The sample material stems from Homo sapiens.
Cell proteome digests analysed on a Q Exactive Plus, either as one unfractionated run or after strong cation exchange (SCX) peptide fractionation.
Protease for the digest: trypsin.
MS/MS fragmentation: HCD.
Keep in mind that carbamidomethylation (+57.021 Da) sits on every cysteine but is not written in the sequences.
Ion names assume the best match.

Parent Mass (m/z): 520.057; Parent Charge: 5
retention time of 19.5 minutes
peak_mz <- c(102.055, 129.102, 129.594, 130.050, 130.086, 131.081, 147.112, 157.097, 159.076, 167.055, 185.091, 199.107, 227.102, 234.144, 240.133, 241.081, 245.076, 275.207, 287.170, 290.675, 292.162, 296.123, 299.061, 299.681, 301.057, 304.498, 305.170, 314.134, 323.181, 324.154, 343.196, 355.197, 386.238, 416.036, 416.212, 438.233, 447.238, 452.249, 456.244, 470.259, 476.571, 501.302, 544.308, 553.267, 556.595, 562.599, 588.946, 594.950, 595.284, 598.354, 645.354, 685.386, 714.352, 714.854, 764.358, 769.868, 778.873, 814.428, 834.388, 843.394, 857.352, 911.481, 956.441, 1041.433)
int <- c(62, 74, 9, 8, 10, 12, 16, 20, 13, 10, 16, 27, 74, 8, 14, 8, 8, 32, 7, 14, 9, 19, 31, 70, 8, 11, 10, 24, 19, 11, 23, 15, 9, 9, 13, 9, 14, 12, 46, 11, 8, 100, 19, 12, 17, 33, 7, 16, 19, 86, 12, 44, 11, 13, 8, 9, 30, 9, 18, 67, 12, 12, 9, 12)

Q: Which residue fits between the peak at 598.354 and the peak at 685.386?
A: Subtraction gives 87.032, which matches the residue mass of serine (S) (87.032).

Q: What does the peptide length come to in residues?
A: The peptide has 23 residues.

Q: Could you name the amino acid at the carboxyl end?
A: Lysine (K).

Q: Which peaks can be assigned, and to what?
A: 147.112: y1 +K, 275.207: y2 +K, 501.302: y4 +PE, 598.354: y5 +P, 299.681: y5++, 685.386: y6 +S, 343.196: y6++, 814.428: y7 +E, 911.481: y8 +P, 456.244: y8++, 304.498: y8+++, 159.076: b2 +AS, 287.170: b3 +K, 416.212: b4 +E, 544.308: b5 +K, 645.354: b6 +T, 323.181: b6++, 714.352: b13++, 476.571: b13+++, 778.873: b14++ +E, 843.394: b15++ +E, 562.599: b15+++, 594.950: b16+++ +P, 956.441: b17++ +E, 129.102: y1-H2O, 130.086: y1-NH3, 129.594: y2-NH3++, 386.238: y3-H2O, 290.675: y5-H2O++, 447.238: y8-H2O++, 769.868: b14-H2O++, 834.388: b15-H2O++, 131.081: a2, 157.097: int(PS-CO), 185.091: int(PS), 199.107: int(TP), 227.102: int(EP), 245.076: int(ED), 296.123: int(PES-H2O), 314.134: int(PES), 324.154: int(PPE), 355.197: int(PKE), 452.249: int(PPEK), 102.055: Imm-E, 595.284: b16+++ 13C, 714.854: b13++ 13C

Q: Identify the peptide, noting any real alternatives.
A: ASKEKTPSPKEEDEEPESPPEKK - 0.99

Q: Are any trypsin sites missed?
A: 4; cleavage was missed after K3, K5, K10 and K22.

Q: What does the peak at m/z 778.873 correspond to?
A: The peak at m/z 778.873 is the ion b14++, which here means the first 14 residues (ASKEKTPSPKEEDE), charge 2+.